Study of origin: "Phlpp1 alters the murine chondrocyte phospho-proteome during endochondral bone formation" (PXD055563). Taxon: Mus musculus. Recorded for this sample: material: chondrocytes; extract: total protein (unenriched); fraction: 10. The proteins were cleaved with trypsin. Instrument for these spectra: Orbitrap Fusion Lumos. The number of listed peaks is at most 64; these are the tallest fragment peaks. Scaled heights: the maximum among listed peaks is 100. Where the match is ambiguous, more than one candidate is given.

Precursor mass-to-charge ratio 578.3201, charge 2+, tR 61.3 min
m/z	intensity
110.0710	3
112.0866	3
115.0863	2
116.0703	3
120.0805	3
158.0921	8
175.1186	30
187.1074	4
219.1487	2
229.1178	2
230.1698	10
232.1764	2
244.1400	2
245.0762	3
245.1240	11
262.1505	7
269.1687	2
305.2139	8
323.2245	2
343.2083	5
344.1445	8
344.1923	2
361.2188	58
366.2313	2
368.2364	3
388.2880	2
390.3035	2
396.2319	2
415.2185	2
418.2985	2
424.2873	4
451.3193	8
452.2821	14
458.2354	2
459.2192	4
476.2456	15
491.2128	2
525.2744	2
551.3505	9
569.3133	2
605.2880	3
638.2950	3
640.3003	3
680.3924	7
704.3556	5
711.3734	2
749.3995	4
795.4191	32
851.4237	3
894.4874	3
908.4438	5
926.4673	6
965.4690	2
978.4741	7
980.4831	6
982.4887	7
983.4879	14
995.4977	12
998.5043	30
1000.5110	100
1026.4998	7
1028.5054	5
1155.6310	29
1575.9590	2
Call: (tmtpro)-FVEDVSR, very high, 99%
Calculated monoisotopic mass: 1154.6256 Da
Error: +0.0 ppm
Matched intensity: 51%
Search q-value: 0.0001
From protein: Collagen alpha-2(VI) chain (Col6a2, Q02788)
Organism: Mus musculus
Neutral mass: 1154.626 Da
Order not fixed by the main ion series: none
Interpreted peaks: 112.0866: immonium R-NH3, 120.0805: immonium F, 158.0921: y1-NH3, 175.1186: y1, 187.1074: internal VS, 229.1178: internal VE, 244.1400: y2-H2O, 245.0762: internal ED, 245.1240: y2-NH3, 262.1505: y2, 305.2139: cleaved tag, 343.2083: y3-H2O, 344.1445: internal VED, 344.1923: y3-NH3, 361.2188: y3, 424.2873: a1, 452.2821: b1, 458.2354: y4-H2O, 459.2192: y4-NH3, 476.2456: y4, 551.3505: b2, 569.3133: prec-H2O++, 605.2880: y5, 680.3924: b3, 704.3556: y6, 795.4191: b4, 894.4874: b5, 1155.6310: prec